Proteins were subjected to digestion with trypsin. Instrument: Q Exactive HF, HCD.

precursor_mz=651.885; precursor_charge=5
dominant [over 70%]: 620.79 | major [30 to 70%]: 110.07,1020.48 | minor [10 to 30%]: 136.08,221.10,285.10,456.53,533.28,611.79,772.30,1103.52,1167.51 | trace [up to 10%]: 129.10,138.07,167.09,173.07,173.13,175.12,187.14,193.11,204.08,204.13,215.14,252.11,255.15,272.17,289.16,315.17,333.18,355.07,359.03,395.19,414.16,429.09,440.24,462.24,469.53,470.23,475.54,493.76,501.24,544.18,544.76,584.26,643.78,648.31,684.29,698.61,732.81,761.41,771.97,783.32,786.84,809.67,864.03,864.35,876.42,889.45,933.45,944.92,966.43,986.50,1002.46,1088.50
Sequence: LTNHSLYLYGH(cam)C(cam)AEGDC(cam)REDEHAHEGK 0.15; alternatively LTNH(cam)SLYLYGHC(cam)AEGDC(cam)REDEHAHEGK 0.15
Precursor neutral mass: 3254.389 Da
Annotation for the leading candidate: H immonium (110.07), y1-H2O (129.10), Y immonium (136.08), y3^2 (167.09), a2 (187.14), y2 (204.13), b2 (215.14), y3-H2O (315.17), y3 (333.18), y7-H2O^2 (395.19), y11^3 (456.53), y4 (470.23), y11^2 (684.29), y17^3 (698.61), y19^3 (771.97), y20^3 (809.67), y21^3 (864.03), b16^2 (944.92), b19^2 (1167.51)